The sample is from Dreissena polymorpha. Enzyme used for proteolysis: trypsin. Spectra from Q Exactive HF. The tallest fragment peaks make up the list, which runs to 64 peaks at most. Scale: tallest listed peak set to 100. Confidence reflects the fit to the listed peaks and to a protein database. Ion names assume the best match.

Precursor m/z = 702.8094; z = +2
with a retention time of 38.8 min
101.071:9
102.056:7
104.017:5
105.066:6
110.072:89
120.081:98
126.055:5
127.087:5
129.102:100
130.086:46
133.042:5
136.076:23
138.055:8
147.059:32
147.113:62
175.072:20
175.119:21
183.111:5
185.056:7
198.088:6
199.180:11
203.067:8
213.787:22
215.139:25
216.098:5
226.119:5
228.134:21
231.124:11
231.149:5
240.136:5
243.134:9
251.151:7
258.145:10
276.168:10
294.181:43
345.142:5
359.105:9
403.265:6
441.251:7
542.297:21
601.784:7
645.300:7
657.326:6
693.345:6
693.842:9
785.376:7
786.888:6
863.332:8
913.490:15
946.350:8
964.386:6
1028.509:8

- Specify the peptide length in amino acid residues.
  It has 11 residues.

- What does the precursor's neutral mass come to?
  Taking the proton mass 1.00728 off the m/z and then multiplying by 2 gives 1403.604 Da.

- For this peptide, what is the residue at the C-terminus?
  Lysine, symbol K.

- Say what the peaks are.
  m/z 147.113: y1 +K
m/z 294.181: y2 +F
m/z 441.251: y3 +F
m/z 542.297: y4 +T
m/z 657.326: y5 +D
m/z 785.376: y6 +Q
m/z 913.490: y7 +K
m/z 1028.509: y8 +D
m/z 601.784: y9(2+) +C[+71.0371]
m/z 645.300: y10(2+) +S
m/z 203.067: b2 +DS
m/z 863.332: b7
m/z 964.386: b8 +T
m/z 129.102: y1-18
m/z 130.086: y1-17
m/z 185.056: b2-18
m/z 359.105: b3-18
m/z 946.350: b8-18
m/z 175.072: a2
m/z 345.142: internal QDT
m/z 101.071: imm Q
m/z 120.081: imm F

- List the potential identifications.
  1. DSC[+71.0371]DKQDTFFK: 0.90

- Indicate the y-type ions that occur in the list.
  y1, y2, y3, y4, y5, y6, y7, y8, y9 and y10.